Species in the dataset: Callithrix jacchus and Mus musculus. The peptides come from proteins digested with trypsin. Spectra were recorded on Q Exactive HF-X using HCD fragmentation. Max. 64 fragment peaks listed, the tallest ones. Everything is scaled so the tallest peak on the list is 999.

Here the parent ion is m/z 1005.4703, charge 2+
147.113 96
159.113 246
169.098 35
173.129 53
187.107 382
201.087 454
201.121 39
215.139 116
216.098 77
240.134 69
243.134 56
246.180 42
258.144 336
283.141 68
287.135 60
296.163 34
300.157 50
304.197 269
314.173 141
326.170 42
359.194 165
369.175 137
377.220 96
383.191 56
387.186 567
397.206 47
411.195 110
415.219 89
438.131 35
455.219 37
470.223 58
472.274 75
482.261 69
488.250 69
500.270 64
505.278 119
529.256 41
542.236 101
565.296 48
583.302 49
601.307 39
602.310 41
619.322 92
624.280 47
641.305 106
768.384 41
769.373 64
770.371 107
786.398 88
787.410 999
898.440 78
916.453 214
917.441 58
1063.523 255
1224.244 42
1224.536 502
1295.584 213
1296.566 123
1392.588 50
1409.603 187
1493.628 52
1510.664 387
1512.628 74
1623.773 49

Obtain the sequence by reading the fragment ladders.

Since the precursor at m/z 1005.4703 has charge 2+, its neutral mass is 2008.926 Da.

y series (read from the C-terminus; start 19.018, water plus a proton):
y1 147.113: +128.095 = K
y2 246.180: +99.067 = V
y3 377.220: +131.040 = M
y4 505.278: +128.058 = Q
y5 619.322: +114.044 = N
y7 787.410: +168.088 = a gap that fits A + P (order open)
y8 916.453: +129.043 = E
y9 1063.523: +147.070 = F
y10 1224.536: +161.013 = C(+58.01)
y12 1409.603: +185.067 = a gap that fits A + N, or G + Q (order open)
y13 1510.664: +101.061 = T
Beyond the last y ion, up to the whole peptide (MH+): 499.27 = an unresolved gap

Beginning at a proton (1.007), read the b ions from the N-terminus:
b2 187.107: +186.100 = a gap that fits S + V (order open)
b3 258.144: +71.037 = A
b4 387.186: +129.042 = E
b5 500.270: +113.084 = L/I
b? 786.398: +286.128 = an unresolved gap

Partial sequence: [gap 186.100]AELT[gap 185.067]C(+58.01)FE[gap 168.088]NQMVK. Leu and Ile weigh the same, so both are written L.

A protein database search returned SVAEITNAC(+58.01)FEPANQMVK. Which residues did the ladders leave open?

186.100: SV, 186.100 by calculation
185.067: NA, 185.080 by calculation
168.088: PA, 168.090 by calculation
Total: 2008.923 Da calculated, 2008.926 Da from the precursor.

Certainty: secure
Annotated peaks: 147.113: y1+, 159.113: a2+, 169.098: b2-H2O+, 187.107: b2+, 201.087: int(AE), 215.139: int(IT), 216.098: int(TN), 240.134: b3-H2O+, 243.134: int(EI), 246.180: y2+, 258.144: b3+, 283.141: int(PAN), 287.135: int(TNA), 300.157: int(VAE), 314.173: int(AEI), 359.194: a4+, 369.175: b4-H2O+, 377.220: y3+, 387.186: b4+, 411.195: int(PANQ), 415.219: int(AEIT), 438.131: int(C(+58.01)FE), 472.274: a5+, 482.261: b5-H2O+, 488.250: y4-NH3+, 500.270: b5+, 505.278: y4+, 542.236: int(PANQM), 583.302: b6-H2O+, 619.322: y5+, 641.305: int(PANQMV), 768.384: b8-H2O+, 769.373: b8-NH3+, 786.398: b8+, 787.410: y7+, 898.440: y8-H2O+, 916.453: y8+, 1063.523: y9+, 1224.536: y10+, 1392.588: y12-NH3+, 1409.603: y12+, 1493.628: y13-NH3+, 1510.664: y13+